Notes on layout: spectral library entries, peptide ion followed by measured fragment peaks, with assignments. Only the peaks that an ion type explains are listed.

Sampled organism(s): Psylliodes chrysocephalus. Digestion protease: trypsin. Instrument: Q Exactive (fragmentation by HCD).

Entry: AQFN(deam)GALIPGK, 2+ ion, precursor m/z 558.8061
84.081 3 imm(K-NH3)
86.097 100 imm(L/I)
120.081 9 imm(F)
129.102 8 y1-H2O
130.086 4 y1-NH3
147.113 11 y1
155.081 3 internal PG
172.106 3 a2
183.076 23 b2-NH3
200.103 49 b2
204.134 7 y2
244.090 3 internal N(deam)GA
283.176 3 y3-H2O
301.187 70 y3
347.173 2 b3
357.176 9 internal N(deam)GAL
414.271 6 y4
502.192 5 b5-NH3
655.415 3 y7
770.441 8 y8
917.509 11 y9
How sure: 99%

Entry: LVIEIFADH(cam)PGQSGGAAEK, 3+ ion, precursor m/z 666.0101
147.113 15 y1
185.165 100 a2
213.160 72 b2
215.139 25 internal IE-CO
243.134 47 internal IE
258.144 9 y2-H2O
276.156 9 y2
310.112 4 internal DH(cam)
326.243 11 b3
342.201 7 internal VIE
347.193 8 y3
356.217 12 internal IEI
381.149 4 internal ADH(cam)
455.287 15 b4
475.246 3 y5
528.221 7 internal FADH(cam)
532.269 4 y6
548.262 11 y11^2+
605.776 11 y12^2+
619.301 7 y7
641.296 27 y13^2+
714.829 59 y14^2+
771.370 62 y15^2+
804.387 8 y9
826.888 12 y16-H2O^2+
835.892 51 y16^2+
883.430 13 y10-H2O
883.921 4 y17-NH3^2+
892.433 54 y17^2+
901.437 59 y10
1095.509 7 y11
How sure: 90%